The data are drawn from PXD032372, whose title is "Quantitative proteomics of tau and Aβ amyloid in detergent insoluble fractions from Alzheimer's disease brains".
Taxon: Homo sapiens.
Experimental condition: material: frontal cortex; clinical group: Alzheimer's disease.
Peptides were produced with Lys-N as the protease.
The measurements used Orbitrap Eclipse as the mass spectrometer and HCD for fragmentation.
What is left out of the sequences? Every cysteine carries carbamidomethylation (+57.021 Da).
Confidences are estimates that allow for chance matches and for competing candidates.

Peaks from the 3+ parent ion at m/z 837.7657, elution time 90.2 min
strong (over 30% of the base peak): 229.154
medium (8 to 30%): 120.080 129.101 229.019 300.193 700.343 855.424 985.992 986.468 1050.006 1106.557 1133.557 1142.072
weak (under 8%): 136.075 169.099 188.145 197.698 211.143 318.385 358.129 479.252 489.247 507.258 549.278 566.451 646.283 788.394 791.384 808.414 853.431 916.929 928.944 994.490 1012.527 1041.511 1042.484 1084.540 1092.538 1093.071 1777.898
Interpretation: KYNTPGFTGCLSRVQFNQIAPL
Assignment confidence: good, 90%
PTMs: only the fixed ones; Theoretical neutral mass: 2510.2740 Da; Intensity explained: 67%; Bond coverage: 9 of 21; Taxon: Homo sapiens; Precursor neutral mass: 2510.275 Da; Order not fixed by the main ion series: K1-T4, P5-F7, T8-V14, P21-L22
Labelled peaks: 229.154 y2+, 300.193 y3+, 507.258 b4+, 808.414 b7+, 791.384 b14++, 855.424 b15++, 928.944 b16++, 985.992 b17++, 1050.006 b18++, 1106.557 b19++, 1142.072 b20++, 211.143 y2-H2O+, 1012.527 y9-NH3+, 994.490 y18-NH3++, 489.247 b4-H2O+, 1041.511 b18-NH3++, 1133.557 b20-NH3++, 169.099 internal-AP, 120.080 F immonium, 136.075 Y immonium